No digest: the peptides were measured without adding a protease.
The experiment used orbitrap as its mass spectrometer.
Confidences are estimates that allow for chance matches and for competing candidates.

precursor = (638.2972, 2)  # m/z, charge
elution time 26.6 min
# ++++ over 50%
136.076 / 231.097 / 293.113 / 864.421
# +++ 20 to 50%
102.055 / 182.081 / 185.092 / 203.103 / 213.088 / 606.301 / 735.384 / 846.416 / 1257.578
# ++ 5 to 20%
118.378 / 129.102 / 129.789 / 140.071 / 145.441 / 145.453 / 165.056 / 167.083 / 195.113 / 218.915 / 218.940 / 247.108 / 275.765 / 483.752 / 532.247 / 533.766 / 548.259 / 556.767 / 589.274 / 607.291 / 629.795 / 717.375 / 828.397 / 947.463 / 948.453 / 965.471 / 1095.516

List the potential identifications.
ETYRGKETEY (confident)

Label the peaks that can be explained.
m/z 102.06: a1
m/z 136.08: Imm-Y
m/z 182.08: y1
m/z 203.10: a2
m/z 213.09: b2-H2O
m/z 231.10: b2
m/z 293.11: y2-H2O
m/z 532.25: b4-H2O
m/z 589.27: b5-H2O
m/z 607.29: b5
m/z 717.38: b6-H2O
m/z 735.38: b6
m/z 846.42: b7-H2O
m/z 864.42: b7
m/z 947.46: b8-H2O
m/z 948.45: b8-NH3
m/z 965.47: b8